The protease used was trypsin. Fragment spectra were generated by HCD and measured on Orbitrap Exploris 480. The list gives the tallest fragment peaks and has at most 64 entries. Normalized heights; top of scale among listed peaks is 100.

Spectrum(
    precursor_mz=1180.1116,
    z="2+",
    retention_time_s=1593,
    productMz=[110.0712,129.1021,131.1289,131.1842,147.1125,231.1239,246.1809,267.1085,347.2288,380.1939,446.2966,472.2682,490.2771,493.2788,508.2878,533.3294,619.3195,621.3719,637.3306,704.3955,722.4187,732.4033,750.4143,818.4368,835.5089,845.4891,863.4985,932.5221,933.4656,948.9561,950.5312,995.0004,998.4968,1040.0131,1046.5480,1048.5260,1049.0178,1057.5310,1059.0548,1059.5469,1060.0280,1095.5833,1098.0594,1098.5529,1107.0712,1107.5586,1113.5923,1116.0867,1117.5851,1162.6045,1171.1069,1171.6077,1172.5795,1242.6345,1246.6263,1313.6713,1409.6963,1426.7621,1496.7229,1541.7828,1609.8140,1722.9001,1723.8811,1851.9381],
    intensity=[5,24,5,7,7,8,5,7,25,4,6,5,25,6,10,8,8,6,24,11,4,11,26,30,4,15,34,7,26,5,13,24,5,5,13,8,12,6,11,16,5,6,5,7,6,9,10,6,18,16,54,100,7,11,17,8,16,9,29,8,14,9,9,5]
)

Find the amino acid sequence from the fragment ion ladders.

Neutral mass 2358.209 Da (precursor m/z 1180.1116, 2+).

y ladder (C-terminus first), start = water + proton (19.018):
y1 147.1125: +128.0947 = K
y2 246.1809: +99.0684 = V
y3 347.2288: +101.0479 = T
y4 446.2966: +99.0678 = V
y5 533.3294: +87.0328 = S
y7 704.3955: +171.0661 = a gap that could be G + N
y8 818.4368: +114.0413 = N
y9 933.4656: +115.0288 = D
y10 1046.5480: +113.0824 = L/I
y11 1117.5851: +71.0371 = A
y12 1246.6263: +129.0412 = E
y13 1409.6963: +163.0700 = Y
y14 1496.7229: +87.0266 = S
y15 1609.8140: +113.0911 = L/I
y16 1722.9001: +113.0861 = L/I
y17 1851.9381: +129.0380 = E
Remaining mass between the last y ion and MH+: 507.28 = unidentified residues

The b series is read from the N-terminus and starts from a proton (1.007):
b? 508.2878: +507.2805 = unidentified residues
b? 637.3306: +129.0428 = E
b? 750.4143: +113.0837 = L/I
b? 863.4985: +113.0842 = L/I
b? 950.5312: +87.0327 = S
b? 1113.5923: +163.0611 = Y
b? 1242.6345: +129.0422 = E
b? 1313.6713: +71.0368 = A
b? 1426.7621: +113.0908 = L/I
b? 1541.7828: +115.0207 = D

Sequence with mass gaps: <gap 507.2805>ELLSYEALDN<gap 171.0661>SVTVK. Read L as L or I.

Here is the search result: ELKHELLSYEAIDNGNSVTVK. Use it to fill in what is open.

Gap 507.2805 -> ELKH (507.281)
Gap 171.0661 -> GN (171.064)
The peptide's calculated mass is 2358.207 Da.

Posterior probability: 0.99
Peak labels:
110.07: imm H
129.10: y1-H2O
147.11: y1
246.18: y2
267.11: HE internal
347.23: y3
380.19: HEL internal
446.30: y4
490.28: b4-H2O
493.28: HELL internal
508.29: b4
533.33: y5
619.32: b5-H2O
637.33: b5
704.40: y7
722.42: a6
732.40: b6-H2O
750.41: b6
818.44: y8
835.51: a7
845.49: b7-H2O
863.50: b7
932.52: b8-H2O
933.47: y9
948.96: b17-NH3^2
950.53: b8
995.00: y18^2
998.50: b18-NH3^2
1046.55: y10
1048.53: b19-H2O^2
1049.02: b19-NH3^2
1057.53: b19^2
1059.05: y19^2
1095.58: b9-H2O
1098.06: b20-H2O^2
1098.55: b20-NH3^2
1113.59: b9
1117.59: y11
1171.11: precursor-H2O^2
1171.61: precursor-NH3^2
1242.63: b10
1246.63: y12
1313.67: b11
1409.70: y13
1426.76: b12
1496.72: y14
1541.78: b13
1609.81: y15
1722.90: y16
1851.94: y17